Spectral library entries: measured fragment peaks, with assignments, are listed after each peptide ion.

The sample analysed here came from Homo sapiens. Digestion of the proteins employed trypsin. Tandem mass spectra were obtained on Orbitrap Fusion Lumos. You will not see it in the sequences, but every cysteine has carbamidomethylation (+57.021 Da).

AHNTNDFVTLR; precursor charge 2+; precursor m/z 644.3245
[
• {129.101, 216}
• {130.085, 128}
• {136.075, 91}
• {136.086, 48}
• {147.112, 277}
• {159.091, 480}
• {166.060, 159}
• {175.118, 181} (y1)
• {181.108, 200} (a2)
• {192.076, 236}
• {209.102, 838} (b2)
• {235.118, 144}
• {235.143, 67}
• {252.109, 59}
• {257.137, 109}
• {268.108, 136}
• {285.134, 626}
• {288.171, 51}
• {305.134, 51} (b3-H2O)
• {316.164, 55}
• {319.139, 78}
• {323.146, 108} (b3)
• {333.191, 193}
• {368.172, 56}
• {369.223, 55}
• {386.182, 151}
• {389.249, 49} (y3)
• {404.229, 94}
• {416.192, 586}
• {416.258, 86}
• {424.192, 60} (b4)
• {463.232, 113}
• {529.276, 59}
• {562.281, 157}
• {571.285, 71}
• {587.792, 50}
• {600.293, 107} (y10-NH3^2)
• {605.288, 67}
• {608.807, 173} (y10^2)
• {626.807, 166}
• {635.383, 216} (y5)
• {635.816, 346} (prec-NH3^2)
• {729.423, 95}
• {771.365, 160}
• {790.372, 203}
• {842.401, 74}
• {864.455, 140} (y7)
• {884.444, 175}
• {903.457, 284}
• {927.486, 202}
• {955.484, 801}
• {965.502, 320} (y8)
• {986.493, 145}
• {1004.504, 854}
• {1025.504, 128}
• {1026.492, 72}
• {1046.528, 69}
• {1061.539, 89} (y9-H2O)
• {1062.528, 206}
• {1079.281, 53}
• {1079.546, 999} (y9)
• {1113.567, 178}
• {1141.564, 309}
• {1159.604, 54}
]
ID confidence: near certain, 99%

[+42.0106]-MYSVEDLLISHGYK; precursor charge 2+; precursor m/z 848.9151
[
• {147.113, 234} (y1)
• {157.133, 141}
• {159.092, 393}
• {160.176, 89}
• {173.128, 310}
• {175.119, 119}
• {178.219, 202}
• {179.834, 105}
• {182.245, 107}
• {229.120, 134} (VE internal)
• {233.093, 213} (YS-H2O internal)
• {241.727, 130}
• {251.102, 166} (YS internal)
• {267.148, 309}
• {295.144, 315}
• {332.159, 179}
• {337.123, 287} (b2)
• {367.197, 274} (y3)
• {406.144, 762} (b3-H2O)
• {424.156, 253} (b3)
• {504.253, 172} (y4)
• {505.210, 380} (b4-H2O)
• {523.220, 186} (b4)
• {591.291, 665} (y5)
• {675.355, 153}
• {704.378, 394} (y6)
• {799.445, 221} (y7-H2O)
• {810.401, 138}
• {817.463, 278} (y7)
• {930.540, 266} (y8)
• {950.443, 155}
• {963.986, 292}
• {1011.564, 374}
• {1012.533, 390}
• {1013.010, 292}
• {1045.569, 584} (y9)
• {1046.556, 180}
• {1156.607, 189} (y10-H2O)
• {1171.619, 168}
• {1174.606, 999} (y10)
• {1273.667, 368} (y11)
• {1360.699, 333} (y12)
• {1619.783, 173}
]
ID confidence: near certain, 99%

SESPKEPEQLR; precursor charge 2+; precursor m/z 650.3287
[
• {129.102, 329}
• {130.086, 42}
• {136.075, 224}
• {147.112, 76}
• {157.096, 39} (SP-CO internal)
• {175.119, 114} (y1)
• {178.216, 56}
• {185.091, 39} (SP internal)
• {189.086, 140} (a2)
• {217.081, 307} (b2)
• {219.112, 290}
• {226.154, 344}
• {240.133, 49}
• {244.165, 53}
• {267.116, 298}
• {275.207, 32}
• {286.102, 53} (b3-H2O)
• {288.202, 40} (y2)
• {295.110, 75}
• {295.176, 41} (SPK-H2O internal)
• {304.113, 94} (b3)
• {313.187, 62} (SPK internal)
• {337.185, 57}
• {342.128, 37}
• {355.198, 154}
• {416.261, 74} (y3)
• {424.218, 38}
• {442.230, 56} (ESPK internal)
• {450.252, 101} (y7^2)
• {498.778, 495} (y8^2)
• {529.309, 79}
• {533.288, 37} (y9-H2O^2)
• {542.294, 379} (y9^2)
• {564.879, 27}
• {568.271, 43}
• {586.272, 113}
• {630.307, 46} (a6)
• {640.296, 64} (b6-H2O)
• {641.322, 191} (prec-H2O^2)
• {641.813, 162} (prec-NH3^2)
• {642.356, 999} (y5)
• {658.305, 129} (b6)
• {746.412, 68}
• {753.384, 37} (y6-H2O)
• {771.399, 497} (y6)
• {830.422, 61}
• {857.433, 52}
• {869.406, 33}
• {875.460, 75}
• {876.449, 47}
• {892.452, 27}
• {899.493, 237} (y7)
• {909.485, 36}
• {945.455, 44}
• {986.481, 83}
• {987.467, 32}
• {996.545, 399} (y8)
• {1003.522, 34}
• {1004.501, 228}
• {1057.441, 33}
• {1074.484, 43}
• {1083.576, 125} (y9)
• {1135.542, 69}
• {1171.536, 130}
]
ID confidence: near certain, 99%

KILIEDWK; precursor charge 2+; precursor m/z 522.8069
[
• {101.107, 33} (a1)
• {129.102, 984} (y1-H2O)
• {130.086, 66} (y1-NH3)
• {147.112, 166} (y1)
• {159.091, 96} (immonium W)
• {170.060, 20}
• {175.119, 32}
• {185.165, 99}
• {197.164, 267}
• {199.180, 66} (IL-CO internal)
• {209.092, 29}
• {213.159, 60}
• {214.191, 54} (a2)
• {224.176, 57} (b2-H2O)
• {225.159, 70} (b2-NH3)
• {227.175, 98} (IL internal)
• {235.144, 26}
• {242.150, 22}
• {242.186, 110} (b2)
• {260.197, 122}
• {263.139, 58}
• {288.170, 63}
• {298.155, 43}
• {315.181, 44} (y2-H2O)
• {316.166, 111} (y2-NH3)
• {327.275, 38} (a3)
• {333.192, 760} (y2)
• {337.259, 30} (b3-H2O)
• {338.245, 39} (b3-NH3)
• {355.270, 63} (b3)
• {358.161, 62} (IED internal)
• {431.157, 21} (EDW internal)
• {440.360, 33} (a4)
• {448.219, 120} (y3)
• {450.163, 26}
• {462.267, 78}
• {468.354, 33} (b4)
• {471.245, 102} (LIED internal)
• {514.296, 97} (prec-NH3^2)
• {516.246, 20}
• {544.238, 42} (IEDW internal)
• {559.250, 42} (y4-H2O)
• {577.261, 178} (y4)
• {584.329, 36}
• {588.310, 26}
• {589.311, 51}
• {629.328, 51}
• {632.373, 23}
• {633.375, 41}
• {657.323, 57}
• {684.428, 24} (a6)
• {690.345, 261} (y5)
• {695.399, 63} (b6-NH3)
• {712.423, 299} (b6)
• {717.371, 44}
• {718.373, 60}
• {785.419, 28} (y6-H2O)
• {803.429, 999} (y6)
• {830.454, 73}
• {831.457, 150}
• {835.434, 20}
• {898.506, 34} (b7)
• {916.512, 434} (y7)
• {930.519, 22}
]
ID confidence: near certain, 99%